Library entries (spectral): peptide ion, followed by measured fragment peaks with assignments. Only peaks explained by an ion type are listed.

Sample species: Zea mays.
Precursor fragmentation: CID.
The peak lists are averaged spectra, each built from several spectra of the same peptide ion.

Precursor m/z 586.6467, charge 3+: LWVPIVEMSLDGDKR
272.170 (16%) [a2+]
300.166 (47%) [b2+]
303.209 (23%) [y2+]
399.233 (8%) [b3+]
439.248 (15%) [PIVE internal]
475.253 (16%) [y4+]
525.741 (11%) [y9++]
570.289 (8%) [PIVEM internal]
575.271 (14%) [y10++]
590.285 (33%) [y5+]
609.369 (12%) [b5+]
680.338 (100%) [y12++]
703.361 (13%) [y6+]
720.871 (8%) [y13-H2O++]
729.873 (35%) [y13++]
790.395 (46%) [y7+]
921.432 (34%) [y8+]
1032.453 (12%) [y9-H2O+]
1050.471 (41%) [y9+]
1149.546 (34%) [y10+]
Confidence in the match: 99%

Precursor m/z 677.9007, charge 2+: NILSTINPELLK
200.137 (50%) [a2+]
228.131 (33%) [b2+]
260.193 (4%) [y2+]
324.186 (4%) [b3-NH3+]
340.182 (9%) [PEL internal]
341.140 (4%) [NPE internal]
341.214 (26%) [b3+]
373.275 (6%) [y3+]
428.244 (7%) [b4+]
453.265 (5%) [PELL internal]
511.279 (9%) [b5-H2O+]
529.290 (5%) [b5+]
599.370 (44%) [y5+]
696.383 (5%) [y6-NH3+]
713.412 (42%) [y6+]
826.495 (30%) [y7+]
927.543 (38%) [y8+]
1014.574 (100%) [y9+]
1109.643 (6%) [y10-H2O+]
1127.658 (84%) [y10+]
Confidence in the match: 99%